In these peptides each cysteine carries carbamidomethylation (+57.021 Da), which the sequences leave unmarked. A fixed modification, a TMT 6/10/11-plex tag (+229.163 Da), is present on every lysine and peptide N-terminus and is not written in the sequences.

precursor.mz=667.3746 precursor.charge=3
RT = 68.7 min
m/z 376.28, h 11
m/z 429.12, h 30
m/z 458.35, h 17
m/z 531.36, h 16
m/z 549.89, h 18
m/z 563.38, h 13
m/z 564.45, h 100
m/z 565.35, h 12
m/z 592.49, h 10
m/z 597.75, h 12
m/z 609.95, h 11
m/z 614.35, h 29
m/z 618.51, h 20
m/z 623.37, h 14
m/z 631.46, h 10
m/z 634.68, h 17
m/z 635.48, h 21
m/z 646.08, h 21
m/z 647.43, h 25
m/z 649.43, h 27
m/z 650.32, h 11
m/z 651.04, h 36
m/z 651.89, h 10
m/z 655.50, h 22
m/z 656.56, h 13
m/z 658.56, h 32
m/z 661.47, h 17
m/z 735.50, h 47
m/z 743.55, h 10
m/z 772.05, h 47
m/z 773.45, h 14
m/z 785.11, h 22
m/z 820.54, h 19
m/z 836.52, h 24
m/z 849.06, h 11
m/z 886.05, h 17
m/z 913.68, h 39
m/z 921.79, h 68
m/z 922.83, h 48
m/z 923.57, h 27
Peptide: VEGPKEELEVAGER
Est. probability: 99%
Modified residues: only the fixed ones | Theoretical neutral mass: 1999.0992 Da | Precursor error: +1.4 ppm | Share of listed intensity explained: 34% | Cleavages seen: 10 of 13 | From protein: ETS domain-containing protein Elk-1 (ELK1, P19419) | Protein positions: 250-263 | Taxon: Homo sapiens | Neutral mass: 1999.102 Da | Residues the ladder does not order: P4-E6, L8-E9
Assigned peaks: 531.36 = y5, 773.45 = y7 +LE, 743.55 = y11++, 772.05 = y12++ +G, 836.52 = y13++ +E, 458.35 = b2 +VE, 549.89 = b6++, 614.35 = b7++ +E, 735.50 = b9++ +LE, 785.11 = b10++ +V, 820.54 = b11++ +A, 849.06 = b12++ +G, 913.68 = b13++ +E, 661.47 = prec-H2O+++

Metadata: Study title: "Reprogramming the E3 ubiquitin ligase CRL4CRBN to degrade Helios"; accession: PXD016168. organism=Homo sapiens. Recorded for this sample: run type: fraction series; strain: Jurkat; material: cells; health: T-cell acute lymphoblastic leukemia cell line; time: 4 hours; tmt channels: vehicle (DMSO) x3, ALV1 1 µM, ALV2 1 µM; fraction: 18. Protein cleavage by trypsin. Acquisition details: instrument Orbitrap Fusion Lumos, fragmentation CID. MS2 resolution: low (0.5 m/z tolerance).